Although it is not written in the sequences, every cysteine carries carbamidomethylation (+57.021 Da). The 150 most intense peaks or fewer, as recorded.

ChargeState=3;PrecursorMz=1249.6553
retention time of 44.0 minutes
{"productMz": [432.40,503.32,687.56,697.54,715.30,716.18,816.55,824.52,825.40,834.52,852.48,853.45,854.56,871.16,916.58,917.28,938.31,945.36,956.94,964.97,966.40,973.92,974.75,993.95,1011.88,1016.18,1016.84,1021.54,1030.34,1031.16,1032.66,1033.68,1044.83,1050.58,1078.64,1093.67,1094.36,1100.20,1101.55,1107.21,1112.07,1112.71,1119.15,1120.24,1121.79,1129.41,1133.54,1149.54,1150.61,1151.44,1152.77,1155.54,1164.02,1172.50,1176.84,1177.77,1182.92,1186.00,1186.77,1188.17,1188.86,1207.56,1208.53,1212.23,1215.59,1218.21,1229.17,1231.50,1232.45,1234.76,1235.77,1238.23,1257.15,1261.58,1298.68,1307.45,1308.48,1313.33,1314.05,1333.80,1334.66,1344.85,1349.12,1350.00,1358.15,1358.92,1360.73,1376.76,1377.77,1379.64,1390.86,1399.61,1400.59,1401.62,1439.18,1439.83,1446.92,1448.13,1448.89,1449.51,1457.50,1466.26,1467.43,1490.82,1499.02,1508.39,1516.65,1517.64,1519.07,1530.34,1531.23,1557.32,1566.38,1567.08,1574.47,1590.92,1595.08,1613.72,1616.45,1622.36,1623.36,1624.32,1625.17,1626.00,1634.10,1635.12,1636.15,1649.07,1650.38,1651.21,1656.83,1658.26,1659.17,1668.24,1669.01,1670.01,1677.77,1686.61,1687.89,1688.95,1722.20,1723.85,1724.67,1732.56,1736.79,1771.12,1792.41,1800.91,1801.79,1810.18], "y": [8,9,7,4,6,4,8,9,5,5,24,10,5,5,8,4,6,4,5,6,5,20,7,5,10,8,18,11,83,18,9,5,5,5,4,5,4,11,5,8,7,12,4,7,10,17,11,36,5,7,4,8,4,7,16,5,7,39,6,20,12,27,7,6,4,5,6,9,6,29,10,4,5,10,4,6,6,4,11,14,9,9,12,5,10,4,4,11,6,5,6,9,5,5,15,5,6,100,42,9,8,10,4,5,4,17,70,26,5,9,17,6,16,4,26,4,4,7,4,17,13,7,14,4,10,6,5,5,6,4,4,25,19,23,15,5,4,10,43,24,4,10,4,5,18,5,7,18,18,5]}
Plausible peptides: {"LAVQSTDHPTALVLTRQN[Deamidated]LPTIDQTSEEALAGVEK": "40%", "LAVQSTDHPTALVLTRQ[Deamidated]NLPTIDQTSEEALAGVEK": "30%", "LAVQSTDHPTALVLTRQNLPTIDQ[Deamidated]TSEEALAGVEK": "15%"}
The site of the modification is ambiguous.
Taxon: Bacillus subtilis
Peak annotations, taking the likeliest candidate: 432.40: y4+; 503.32: y5+; 816.55: y8+; 1032.66: y10+; 1133.54: y11+; 1261.58: y12+; 1376.76: y13+; 1590.92: y15+; 1687.89: y16+; 1207.56: y22++; 1257.15: y23++; 1314.05: y24++; 1399.61: y26++; 1448.13: y27++; 1516.65: y28++; 1011.88: y28+++; 1574.47: y29++; 1625.17: y30++; 1668.24: y31++; 1112.71: y31+++; 1732.56: y32++; 715.30: b7+; 852.48: b8+; 1050.58: b10+; 1121.79: b11+; 1234.76: b12+; 1333.80: b13+; 1446.92: b14+; 916.58: b17++; 973.92: b18++; 1030.34: b19++; 1186.00: b22++; 1358.15: b25++; 1466.26: b27++; 1531.23: b28++; 1566.38: b29++; 1658.26: b31++; 1736.79: b33++; 1149.54: y32-H2O+++; 1349.12: y25++ or b25-H2O++; 1800.91: y17+ or b34++; 853.45: b8+ 13C; 1033.68: y10+ 13C; 1235.77: b12+ 13C; 1334.66: b13+ 13C; 1377.77: y13+ 13C; 1688.95: y16+ 13C

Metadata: Origin (species): Bacillus subtilis subsp. subtilis str. 168. Sample conditions: strain: 168 trp+; material: cells (intracellular proteins); extract: Lys-C digest; method: LTQ Orbitrap Elite, CID. The spectra were recorded with CID fragmentation. Fragment m/z values are accurate only to about 0.5.